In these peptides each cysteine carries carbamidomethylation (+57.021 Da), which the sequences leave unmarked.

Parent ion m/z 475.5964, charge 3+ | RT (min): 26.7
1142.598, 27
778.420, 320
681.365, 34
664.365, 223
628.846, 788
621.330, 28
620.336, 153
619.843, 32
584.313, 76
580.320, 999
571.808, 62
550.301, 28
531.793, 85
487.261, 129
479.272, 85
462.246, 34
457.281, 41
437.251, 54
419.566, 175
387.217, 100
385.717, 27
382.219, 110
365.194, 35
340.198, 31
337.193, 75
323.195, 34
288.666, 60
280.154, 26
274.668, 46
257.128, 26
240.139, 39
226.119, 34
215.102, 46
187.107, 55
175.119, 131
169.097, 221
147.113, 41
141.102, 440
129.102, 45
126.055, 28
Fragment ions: 580.320 [y11(2+)] | 628.846 [y12(2+)] | 141.102 [a2] | 778.420 [y8] | 664.365 [y13(2+)] | 169.097 [b2] | 419.566 [y12(3+)] | 620.336 [y12-NH3(2+)] | 175.119 [y1] | 487.261 [y5] | 382.219 [internal-PQR] | 387.217 [y11(3+)] | 479.272 [internal-PPQR] | 531.793 [y10(2+)] | 584.313 [y6] | 571.808 [y11-NH3(2+)] | 226.119 [internal-PQ] | 681.365 [y7] | 619.843 [y12-H2O(2+)] | 1142.598 [y11-NH3]
Call: PAPPQRPPPPSGAR
Est. probability: 0.99
Mods: none; Matched intensity: 84%; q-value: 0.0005; Measured neutral mass: 1423.767 Da; Order taken from the database: Q5-R6, P10-A13

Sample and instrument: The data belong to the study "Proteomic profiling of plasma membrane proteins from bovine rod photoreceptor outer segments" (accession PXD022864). Species in the dataset: Bos taurus and Mus musculus. Experimental condition: material: retina serial section; section number: 3. Proteins were proteolysed with trypsin. Precursors were fragmented using HCD; instrument: Q Exactive HF.